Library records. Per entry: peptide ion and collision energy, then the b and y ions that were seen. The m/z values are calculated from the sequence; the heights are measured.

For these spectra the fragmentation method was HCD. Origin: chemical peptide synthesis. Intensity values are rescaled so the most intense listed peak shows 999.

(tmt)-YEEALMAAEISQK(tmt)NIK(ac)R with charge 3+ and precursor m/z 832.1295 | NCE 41
175.1190	480	y1
345.2245	100	y2
393.2336	310	b1
458.3085	60	y3
522.2761	280	b2
572.3515	120	y4
572.8536	90	y7 2+
629.3956	160	y8 2+
651.3187	529	b3
722.3558	769	b4
835.4399	999	b5
966.4804	300	b6
1037.5175	200	b7
1051.5775	80	y16 2+
1108.5546	120	b8
1144.7000	220	y7
1237.5972	100	b9
1257.7841	90	y8
1457.8638	80	y10
1659.9413	90	y12

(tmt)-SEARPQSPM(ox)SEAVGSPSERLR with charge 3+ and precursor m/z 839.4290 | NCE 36
175.1190	182	y1
444.3041	182	y3
446.2448	182	b2
493.2668	91	b7 2+
536.2989	182	y10 2+
723.3483	91	b11 2+
757.4315	91	y6
758.8668	91	b12 2+
766.3803	999	y14 2+
901.4850	182	y8

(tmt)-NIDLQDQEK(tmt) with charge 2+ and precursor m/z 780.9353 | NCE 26
344.2131	290	b1
376.2757	360	y1
457.2972	230	b2
505.3183	130	y2
572.3242	999	b3
633.3769	869	y3
685.4082	190	b4
748.4039	170	y4
813.4668	170	b5
876.4624	190	y5
928.4937	789	b6
989.5465	709	y6
1056.5522	70	b7
1104.5735	360	y7
1185.5948	210	b8
1217.6575	200	y8

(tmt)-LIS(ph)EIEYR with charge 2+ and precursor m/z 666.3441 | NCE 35
175.1190	310	y1
338.1823	999	y2
343.2543	350	b1
456.3383	200	b2
467.2249	90	y3
580.3090	230	y4
709.3515	90	y5
752.3793	50	b4
865.4634	50	b5
994.5059	60	b6

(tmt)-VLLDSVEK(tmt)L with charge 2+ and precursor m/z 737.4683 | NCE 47
329.2386	999	b1
442.3227	480	b2
489.3598	220	y2
555.4067	130	b3
618.4024	110	y3
670.4337	410	b4
717.4708	40	y4
757.4657	180	b5
804.5028	110	y5
856.5341	40	b6
919.5298	60	y6
985.5767	30	b7
1032.6139	40	y7
1145.6979	10	y8

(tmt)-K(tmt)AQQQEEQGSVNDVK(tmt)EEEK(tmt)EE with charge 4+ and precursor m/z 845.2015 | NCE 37
294.2177	100	b1 2+
329.7362	100	b2 2+
393.7655	357	b3 2+
457.7948	428	b4 2+
521.8241	571	b5 2+
586.3454	714	b6 2+
587.4281	114	b1
634.3609	185	y3
650.8667	671	b7 2+
658.4652	86	b2
689.8770	214	y7 2+
714.8960	457	b8 2+
739.4111	999	y8 2+
743.4067	214	b9 2+
763.4035	157	y4
786.5238	71	b3
786.9227	243	b10 2+
796.9246	128	y9 2+
829.4533	43	b16 3+
836.4570	157	b11 2+
853.9461	200	y10 2+
872.4675	43	b17 3+
892.4461	143	y5
893.4784	114	b12 2+
903.4803	86	y11 2+
914.5824	100	b4
946.9963	100	y12 2+
950.9919	243	b13 2+
975.5070	342	y13 2+
1000.5261	29	b14 2+
1021.4887	171	y6
1039.5364	171	y14 2+
1042.6410	43	b5
1104.0576	171	y15 2+
1168.5789	100	y16 2+
1171.6836	57	b6
1232.6082	43	y17 2+
1300.7262	43	b7
1378.7466	43	y7

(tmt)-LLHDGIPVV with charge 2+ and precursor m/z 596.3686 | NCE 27
217.1547	30	y2
314.2074	919	y3
354.7157	20	b4 2+
383.2265	200	b5 2+
427.2915	10	y4
439.7685	480	b6 2+
456.3383	30	b2
488.2949	150	b7 2+
537.8291	290	b8 2+
593.3973	40	b3
708.4242	50	b4
765.4457	100	b5
878.5297	999	b6

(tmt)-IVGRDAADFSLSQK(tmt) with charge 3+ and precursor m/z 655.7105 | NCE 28
328.2263	20	b4 2+
343.2543	60	b1
376.2757	110	y1
385.7397	110	b5 2+
442.3227	20	b2
456.7769	40	b7 2+
504.3343	100	y2
514.2903	999	b8 2+
587.8245	50	b9 2+
591.3663	200	y3
631.3406	160	b10 2+
655.8431	689	y10 2+
687.8826	130	b11 2+
704.4504	70	y4
731.3986	60	b12 2+
762.4044	30	y12 2+
791.4824	60	y5
795.4279	40	b13 2+
811.9386	80	y13 2+
938.5508	250	y6
1195.6520	20	y9